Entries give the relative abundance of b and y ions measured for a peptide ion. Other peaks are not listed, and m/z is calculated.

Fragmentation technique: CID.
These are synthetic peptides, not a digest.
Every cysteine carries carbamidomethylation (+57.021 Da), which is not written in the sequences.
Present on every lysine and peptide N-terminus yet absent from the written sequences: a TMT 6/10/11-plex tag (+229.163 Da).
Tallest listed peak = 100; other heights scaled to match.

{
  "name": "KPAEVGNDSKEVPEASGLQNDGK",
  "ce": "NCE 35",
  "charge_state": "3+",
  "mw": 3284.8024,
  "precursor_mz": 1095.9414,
  "peak_list": [[376.28, 1, "y1"], [433.30, 53, "y2"], [492.32, 1, "b5^2"], [548.32, 5, "y3"], [559.80, 7, "y9^2"], [587.43, 44, "b1"], [635.36, 5, "b8^2"], [662.37, 7, "y4"], [672.85, 3, "y11^2"], [678.88, 2, "b9^2"], [684.48, 2, "b2"], [755.52, 5, "b3"], [786.91, 2, "y13^2"], [790.43, 7, "y5"], [857.51, 13, "b10^2"], [884.56, 14, "b4"], [903.51, 4, "y6"], [922.03, 53, "b11^2"], [960.53, 11, "y7"], [965.54, 7, "y14^2"], [971.56, 77, "b12^2"], [983.63, 6, "b5"], [1009.05, 64, "y15^2"], [1020.09, 6, "b13^2"], [1040.65, 6, "b6"], [1047.56, 24, "y8"], [1066.57, 8, "y16^2"], [1084.61, 12, "b14^2"], [1118.60, 18, "y9"], [1120.13, 15, "b15^2"], [1123.59, 3, "y17^2"], [1152.10, 8, "y18^2"], [1154.69, 8, "b7"], [1163.65, 9, "b16^2"], [1192.16, 2, "b17^2"], [1201.63, 14, "y19^2"], [1247.64, 2, "y10"], [1248.70, 14, "b18^2"], [1266.15, 5, "y20^2"], [1269.72, 68, "b8"], [1312.73, 7, "b19^2"], [1344.70, 100, "y11"], [1350.20, 82, "y22^2"], [1356.75, 9, "b9"], [1369.75, 3, "b20^2"], [1427.26, 98, "b21^2"], [1443.76, 19, "y12"], [1455.77, 4, "b22^2"], [1572.81, 5, "y13"], [1714.01, 2, "b10"], [1843.05, 2, "b11"], [1942.12, 9, "b12"]]
}

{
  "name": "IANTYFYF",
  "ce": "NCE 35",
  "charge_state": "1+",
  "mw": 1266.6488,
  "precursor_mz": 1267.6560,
  "peak_list": [[414.29, 4, "b2"], [528.33, 11, "b3"], [629.38, 18, "b4"], [792.45, 49, "b5"], [925.41, 1, "y7"], [939.51, 86, "b6"], [1102.58, 100, "b7"]]
}

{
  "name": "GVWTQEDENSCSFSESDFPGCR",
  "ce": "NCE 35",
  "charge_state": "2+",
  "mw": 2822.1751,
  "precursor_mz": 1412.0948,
  "peak_list": [[489.22, 13, "y4"], [572.34, 11, "b3"], [636.29, 100, "y5"], [673.39, 7, "b4"], [751.32, 2, "y6"], [801.45, 11, "b5"], [838.35, 16, "y7"], [930.49, 17, "b6"], [947.35, 2, "y16^2"], [967.39, 6, "y8"], [1045.52, 75, "b7"], [1054.43, 15, "y9"], [1174.56, 21, "b8"], [1201.49, 10, "y10"], [1288.53, 28, "y11"], [1375.63, 10, "b10"], [1448.56, 8, "y12"], [1535.66, 21, "b11"], [1622.70, 6, "b12"], [1649.63, 16, "y14"], [1769.76, 10, "b13"], [1778.67, 50, "y15"], [1856.80, 4, "b14"], [1893.70, 15, "y16"], [1985.84, 16, "b15"]]
}